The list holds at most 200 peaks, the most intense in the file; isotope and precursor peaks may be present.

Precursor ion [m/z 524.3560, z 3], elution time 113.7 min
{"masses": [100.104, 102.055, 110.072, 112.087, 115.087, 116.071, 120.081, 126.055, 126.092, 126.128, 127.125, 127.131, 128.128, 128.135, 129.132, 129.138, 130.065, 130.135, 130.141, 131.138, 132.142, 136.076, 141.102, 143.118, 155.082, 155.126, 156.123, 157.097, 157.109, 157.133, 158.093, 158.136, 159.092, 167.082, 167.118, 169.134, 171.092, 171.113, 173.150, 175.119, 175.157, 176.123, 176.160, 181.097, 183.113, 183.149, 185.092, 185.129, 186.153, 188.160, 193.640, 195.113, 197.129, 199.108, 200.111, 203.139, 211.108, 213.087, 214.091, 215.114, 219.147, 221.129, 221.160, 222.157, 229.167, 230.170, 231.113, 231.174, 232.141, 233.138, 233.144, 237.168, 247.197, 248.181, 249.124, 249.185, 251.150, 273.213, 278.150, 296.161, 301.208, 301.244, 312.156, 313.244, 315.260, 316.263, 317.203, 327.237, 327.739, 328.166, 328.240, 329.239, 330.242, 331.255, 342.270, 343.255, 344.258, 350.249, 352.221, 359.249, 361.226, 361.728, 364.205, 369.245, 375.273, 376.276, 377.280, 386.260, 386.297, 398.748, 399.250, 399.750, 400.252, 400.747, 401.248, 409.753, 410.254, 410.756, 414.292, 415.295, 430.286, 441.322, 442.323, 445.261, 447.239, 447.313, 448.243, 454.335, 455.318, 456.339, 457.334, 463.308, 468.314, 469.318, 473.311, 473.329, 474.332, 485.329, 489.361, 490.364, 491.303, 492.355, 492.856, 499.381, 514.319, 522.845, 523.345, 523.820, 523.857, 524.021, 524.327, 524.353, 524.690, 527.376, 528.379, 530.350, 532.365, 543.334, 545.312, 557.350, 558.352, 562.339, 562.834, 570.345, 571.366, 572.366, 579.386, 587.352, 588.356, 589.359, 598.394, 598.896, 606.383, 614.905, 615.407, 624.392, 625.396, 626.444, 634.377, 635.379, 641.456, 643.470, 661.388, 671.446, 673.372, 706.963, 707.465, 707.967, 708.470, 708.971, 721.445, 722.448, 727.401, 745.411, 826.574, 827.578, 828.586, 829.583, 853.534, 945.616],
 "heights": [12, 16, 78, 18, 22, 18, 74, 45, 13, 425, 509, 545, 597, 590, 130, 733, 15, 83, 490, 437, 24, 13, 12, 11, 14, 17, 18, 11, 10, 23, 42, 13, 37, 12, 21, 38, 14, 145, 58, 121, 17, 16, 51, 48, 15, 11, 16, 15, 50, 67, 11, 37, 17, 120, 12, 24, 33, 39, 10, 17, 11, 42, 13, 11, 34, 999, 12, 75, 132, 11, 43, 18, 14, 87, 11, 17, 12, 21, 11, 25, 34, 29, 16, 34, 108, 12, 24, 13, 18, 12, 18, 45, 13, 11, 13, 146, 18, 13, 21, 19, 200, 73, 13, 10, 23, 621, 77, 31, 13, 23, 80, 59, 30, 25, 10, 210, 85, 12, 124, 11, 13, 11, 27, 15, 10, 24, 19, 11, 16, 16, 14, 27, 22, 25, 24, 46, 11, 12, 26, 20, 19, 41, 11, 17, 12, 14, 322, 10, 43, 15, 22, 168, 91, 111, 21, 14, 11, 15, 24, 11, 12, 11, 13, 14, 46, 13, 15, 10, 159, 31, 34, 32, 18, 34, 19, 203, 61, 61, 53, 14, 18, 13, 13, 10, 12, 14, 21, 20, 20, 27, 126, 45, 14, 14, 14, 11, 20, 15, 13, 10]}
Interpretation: (tmt)-IALVK(tmt)PDK(tmt) [99%]
Mods: a TMT 6/10/11-plex tag on the N-terminus, a TMT 6/10/11-plex tag on K5 and a TMT 6/10/11-plex tag on K8 | Elemental formula: C65[13C]12H134N13[15N]3O17 | Mass error: +2.2 ppm | Share of listed intensity explained: 61% | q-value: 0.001 | Residues whose order the peaks leave open: none
Explained peaks: y1 at 376.28, y2 at 491.30, y3 at 588.36, y4 at 945.62, y4++ at 473.31, y6++ at 579.39, y7++ at 614.91, b1 at 343.26, b2 at 414.29, b3 at 527.38, b4 at 626.44, b5++ at 492.36, b7++ at 598.39, y1-NH3 at 359.25, y3-H2O at 570.35, b6-NH3++ at 532.37, a1 at 315.26, a2 at 386.30, a3 at 499.38, prec+++ at 524.35, int(ALVK(tmt)) at 641.46, intact tag at 230.17, reporter ion at 126.13, reporter ion at 127.13, reporter ion at 127.13, reporter ion at 128.13, reporter ion at 128.14, reporter ion at 129.13, reporter ion at 129.14, reporter ion at 130.14, reporter ion at 130.14, reporter ion at 131.14, reporter ion M+1 at 132.14, intact tag M+1 at 231.17, a1 M+1 at 316.26, b1 M+1 at 344.26, y1 M+1 at 377.28, b2 M+1 at 415.30, b5++ M+1 at 492.86, prec+++ M+1 at 524.69, b3 M+1 at 528.38, y3 M+1 at 589.36, b7++ M+1 at 598.90, y7++ M+1 at 615.41

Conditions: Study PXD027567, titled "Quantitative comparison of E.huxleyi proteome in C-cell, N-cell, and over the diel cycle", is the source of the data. The sample is from Emiliania huxleyi. Protein cleavage by trypsin. Peptides were fragmented with HCD and the spectra were recorded on Q Exactive HF.